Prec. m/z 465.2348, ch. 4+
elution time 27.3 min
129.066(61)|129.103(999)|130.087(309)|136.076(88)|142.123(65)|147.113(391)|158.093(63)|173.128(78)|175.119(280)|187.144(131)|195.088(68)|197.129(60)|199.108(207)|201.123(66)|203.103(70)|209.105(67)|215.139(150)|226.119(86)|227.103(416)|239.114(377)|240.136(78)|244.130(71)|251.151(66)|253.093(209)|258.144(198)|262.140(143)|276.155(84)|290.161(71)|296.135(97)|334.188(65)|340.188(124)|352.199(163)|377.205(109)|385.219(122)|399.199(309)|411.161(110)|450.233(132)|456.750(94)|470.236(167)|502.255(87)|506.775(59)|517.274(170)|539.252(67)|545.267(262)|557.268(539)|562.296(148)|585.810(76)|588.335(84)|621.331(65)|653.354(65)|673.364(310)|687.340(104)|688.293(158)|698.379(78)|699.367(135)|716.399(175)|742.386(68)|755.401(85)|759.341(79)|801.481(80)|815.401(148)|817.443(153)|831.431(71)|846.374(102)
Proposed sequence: TRESAKPEISAMSAHDK - firm
PTMs: none; Elemental formula: C76H128N24O28S; Error: +2.7 ppm; Intensity explained: 45%; Backbone bonds with an ion: 11 of 16; Neutral mass: 1856.910 Da
Annotation: y1-H2O (129.103), y1-NH3 (130.087), y1 (147.113), y2-H2O (244.130), y2 (262.140), int(SAH) (296.135), int(PEI) (340.188), y3 (399.199), int(SAHD) (411.161), b8(2+) (450.233), y4 (470.236), b9(2+) (506.775), a5 (517.274), b5 (545.267), y5 (557.268), b11(2+) (585.810), b6 (673.364), y7 (759.341), y8 (846.374)

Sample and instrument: Taxon: Homo sapiens. The sample: material: cell line; strain: OVCAR5. Protease for the digest: trypsin. Note that fragmentation was by HCD.